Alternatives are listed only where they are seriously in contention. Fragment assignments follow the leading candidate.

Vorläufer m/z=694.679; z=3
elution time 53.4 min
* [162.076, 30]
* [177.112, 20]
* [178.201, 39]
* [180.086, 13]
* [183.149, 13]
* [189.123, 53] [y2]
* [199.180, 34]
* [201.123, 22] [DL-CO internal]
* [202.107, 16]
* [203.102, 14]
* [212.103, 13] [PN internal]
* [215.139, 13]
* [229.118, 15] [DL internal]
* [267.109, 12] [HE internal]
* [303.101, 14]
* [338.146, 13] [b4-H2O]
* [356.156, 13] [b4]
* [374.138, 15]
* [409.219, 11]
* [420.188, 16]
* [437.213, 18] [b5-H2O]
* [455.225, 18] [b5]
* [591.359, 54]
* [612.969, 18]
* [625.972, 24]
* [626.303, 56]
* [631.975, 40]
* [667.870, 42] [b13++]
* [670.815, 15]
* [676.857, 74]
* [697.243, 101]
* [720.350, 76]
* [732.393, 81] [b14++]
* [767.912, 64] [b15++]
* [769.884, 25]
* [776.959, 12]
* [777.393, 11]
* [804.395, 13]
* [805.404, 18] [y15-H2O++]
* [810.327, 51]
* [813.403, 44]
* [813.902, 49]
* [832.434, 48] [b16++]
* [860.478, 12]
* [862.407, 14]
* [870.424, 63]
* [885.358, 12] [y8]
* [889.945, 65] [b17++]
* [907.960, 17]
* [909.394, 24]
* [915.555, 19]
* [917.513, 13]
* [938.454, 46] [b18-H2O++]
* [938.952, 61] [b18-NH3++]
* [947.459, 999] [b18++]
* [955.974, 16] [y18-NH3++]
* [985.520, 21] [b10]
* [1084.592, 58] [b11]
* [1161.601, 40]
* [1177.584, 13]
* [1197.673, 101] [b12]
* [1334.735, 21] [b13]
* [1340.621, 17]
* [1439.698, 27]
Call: GPNSVVGRAFVIHEAEDDLG (99%)
Calculated mass: 2081.0178 Da
Matched intensity: 61%
Cleavages seen: 11 of 19
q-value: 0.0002
Protein match: Superoxide dismutase [Cu-Zn] (LOC112286255, A0A2K1K4G2)
Position in protein: 158-177
Residues the ladder does not order: G1-S4, V6-F10, L19-G20

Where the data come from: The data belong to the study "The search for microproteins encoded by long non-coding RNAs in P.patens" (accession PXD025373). Sample from Physcomitrium patens. Experimental condition: material: gametophore; extract: endogenous peptides. The peptides were measured without protease digestion. Instrument and fragmentation method: Q Exactive HF, HCD.